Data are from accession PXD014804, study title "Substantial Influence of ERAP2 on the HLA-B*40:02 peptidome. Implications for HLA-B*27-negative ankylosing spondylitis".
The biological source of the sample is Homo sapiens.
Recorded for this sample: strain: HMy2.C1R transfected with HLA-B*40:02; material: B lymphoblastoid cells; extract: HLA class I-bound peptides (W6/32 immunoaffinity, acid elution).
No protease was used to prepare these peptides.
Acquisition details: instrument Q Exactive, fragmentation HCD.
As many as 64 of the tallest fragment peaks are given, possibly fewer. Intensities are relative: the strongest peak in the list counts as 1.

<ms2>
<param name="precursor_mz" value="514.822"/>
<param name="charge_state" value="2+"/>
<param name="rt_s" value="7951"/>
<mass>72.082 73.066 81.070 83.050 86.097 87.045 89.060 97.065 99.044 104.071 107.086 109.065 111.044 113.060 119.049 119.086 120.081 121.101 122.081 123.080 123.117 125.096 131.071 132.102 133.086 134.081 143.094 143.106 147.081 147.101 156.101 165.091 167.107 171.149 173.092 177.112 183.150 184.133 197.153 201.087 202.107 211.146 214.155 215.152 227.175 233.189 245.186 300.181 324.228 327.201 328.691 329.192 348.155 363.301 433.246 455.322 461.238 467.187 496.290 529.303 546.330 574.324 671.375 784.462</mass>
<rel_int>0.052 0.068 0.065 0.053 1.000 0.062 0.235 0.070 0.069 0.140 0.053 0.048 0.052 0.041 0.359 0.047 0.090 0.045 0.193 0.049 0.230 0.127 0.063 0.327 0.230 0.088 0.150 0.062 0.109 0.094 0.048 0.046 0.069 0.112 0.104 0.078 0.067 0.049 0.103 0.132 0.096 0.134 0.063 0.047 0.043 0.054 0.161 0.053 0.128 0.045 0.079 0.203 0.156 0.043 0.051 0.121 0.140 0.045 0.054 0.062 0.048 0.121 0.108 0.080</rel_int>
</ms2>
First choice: AEFLLPLLI - 0.99
Mods: none
Molecular formula: C52H85N9O12
Calculated monoisotopic mass: 1027.6318 Da
Explained intensity: 39%
From protein: MMS19 nucleotide excision repair protein homolog (MMS19, Q96T76)
Position in protein: 256-264
Taxon: Homo sapiens
Residues whose order the peaks leave open: A1-E2
Identified fragments: Imm-L/I = 86.097 | Imm-F = 120.081 | y1+ = 132.102 | a2+ = 173.092 | b2+ = 201.087 | y2-H2O+ = 227.175 | y2+ = 245.186 | int(LLP) = 324.228 | b3+ = 348.155 | a4+ = 433.246 | y4+ = 455.322 | b4+ = 461.238 | a5+ = 546.330 | b5+ = 574.324 | b6+ = 671.375 | b7+ = 784.462